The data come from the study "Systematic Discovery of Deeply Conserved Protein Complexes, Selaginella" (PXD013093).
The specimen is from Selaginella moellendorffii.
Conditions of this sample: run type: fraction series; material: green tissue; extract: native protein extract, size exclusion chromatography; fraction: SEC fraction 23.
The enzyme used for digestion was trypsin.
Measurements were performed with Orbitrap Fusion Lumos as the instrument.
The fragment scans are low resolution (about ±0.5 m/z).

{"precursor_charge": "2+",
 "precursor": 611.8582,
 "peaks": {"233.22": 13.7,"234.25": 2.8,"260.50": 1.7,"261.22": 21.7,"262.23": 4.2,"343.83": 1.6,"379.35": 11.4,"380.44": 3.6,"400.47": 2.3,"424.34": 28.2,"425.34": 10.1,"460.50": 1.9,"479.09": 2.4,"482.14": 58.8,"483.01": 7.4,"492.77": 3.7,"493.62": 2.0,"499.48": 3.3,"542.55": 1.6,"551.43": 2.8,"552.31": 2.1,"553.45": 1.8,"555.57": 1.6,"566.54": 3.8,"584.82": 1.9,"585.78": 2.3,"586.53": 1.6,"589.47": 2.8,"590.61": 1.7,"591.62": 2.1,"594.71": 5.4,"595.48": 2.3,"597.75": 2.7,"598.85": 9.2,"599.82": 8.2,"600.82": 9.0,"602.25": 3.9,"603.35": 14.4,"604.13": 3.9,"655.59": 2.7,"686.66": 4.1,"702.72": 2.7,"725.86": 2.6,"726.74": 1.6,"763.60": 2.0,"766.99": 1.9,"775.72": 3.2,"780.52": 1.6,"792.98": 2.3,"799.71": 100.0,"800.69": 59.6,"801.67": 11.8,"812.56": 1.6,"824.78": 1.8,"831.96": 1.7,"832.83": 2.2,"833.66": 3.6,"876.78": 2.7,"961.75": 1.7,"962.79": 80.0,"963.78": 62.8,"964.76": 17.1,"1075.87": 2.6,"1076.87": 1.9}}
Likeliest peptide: FLYPLELSIK - almost certain, 99%
Theoretical neutral mass: 1221.7009 Da; Precursor mass error: +0.8 ppm; Bonds covered: 7 of 9; Species: Selaginella moellendorffii; Neutral mass: 1221.702 Da
Peak labels:
233.22: a2
261.22: b2
400.47: y7(2+)
424.34: b3
425.34: b3+i
460.50: y4
482.14: y8(2+)
589.47: y5
702.72: y6
763.60: b6
799.71: y7
800.69: y7+i
876.78: b7
962.79: y8
1075.87: y9